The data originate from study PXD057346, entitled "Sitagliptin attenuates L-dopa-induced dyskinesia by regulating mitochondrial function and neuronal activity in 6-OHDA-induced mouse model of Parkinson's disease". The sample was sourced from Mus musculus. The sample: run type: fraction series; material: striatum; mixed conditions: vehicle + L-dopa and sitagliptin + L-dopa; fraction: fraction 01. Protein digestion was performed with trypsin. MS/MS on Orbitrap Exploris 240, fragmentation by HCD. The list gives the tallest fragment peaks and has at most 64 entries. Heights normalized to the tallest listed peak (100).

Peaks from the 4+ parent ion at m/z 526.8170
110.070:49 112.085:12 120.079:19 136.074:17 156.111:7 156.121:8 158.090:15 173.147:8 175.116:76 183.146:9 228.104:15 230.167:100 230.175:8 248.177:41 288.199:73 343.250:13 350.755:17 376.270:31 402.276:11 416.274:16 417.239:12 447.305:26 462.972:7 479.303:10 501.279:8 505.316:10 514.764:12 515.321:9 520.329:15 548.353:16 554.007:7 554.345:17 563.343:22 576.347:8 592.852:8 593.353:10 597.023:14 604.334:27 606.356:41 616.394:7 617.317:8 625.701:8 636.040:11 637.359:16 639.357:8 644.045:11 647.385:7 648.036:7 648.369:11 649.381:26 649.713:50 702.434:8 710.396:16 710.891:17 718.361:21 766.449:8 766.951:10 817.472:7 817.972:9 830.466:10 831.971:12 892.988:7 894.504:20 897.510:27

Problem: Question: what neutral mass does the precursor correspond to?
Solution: Mass (neutral) 2103.239 Da, computed as (m/z − 1.00728) × 4.

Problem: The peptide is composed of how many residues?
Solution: Its length is 12 residues.

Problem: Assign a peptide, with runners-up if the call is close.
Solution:
1) (tmt)-LK(tmt)MPTK(tmt)TAEELR (prob. 0.99)

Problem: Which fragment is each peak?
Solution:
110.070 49 none
112.085 12 imm R-NH3
120.079 19 none
136.074 17 none
156.111 7 none
156.121 8 none
158.090 15 y1-NH3+
173.147 8 none
175.116 76 y1+
183.146 9 none
228.104 15 none
230.167 100 tag ion
230.175 8 none
248.177 41 none
288.199 73 y2+
343.250 13 b1+
350.755 17 b2++
376.270 31 none
402.276 11 none
416.274 16 b3++
417.239 12 y3+
447.305 26 none
462.972 7 b6+++
479.303 10 none
501.279 8 none
505.316 10 none
514.764 12 none
515.321 9 b5++
520.329 15 b8+++
548.353 16 none
554.007 7 none
554.345 17 none
563.343 22 b9+++
576.347 8 none
592.852 8 none
593.353 10 none
597.023 14 none
604.334 27 none
606.356 41 b10+++
616.394 7 none
617.317 8 y5+
625.701 8 none
636.040 11 none
637.359 16 y9++
639.357 8 none
644.045 11 b11+++
647.385 7 none
648.036 7 none
648.369 11 none
649.381 26 none
649.713 50 none
702.434 8 none
710.396 16 none
710.891 17 none
718.361 21 y6+
766.449 8 none
766.951 10 none
817.472 7 none
817.972 9 none
830.466 10 none
831.971 12 none
892.988 7 none
894.504 20 none
897.510 27 none

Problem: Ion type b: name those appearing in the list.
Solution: b1, b2, b3, b5, b6, b8, b9, b10 and b11.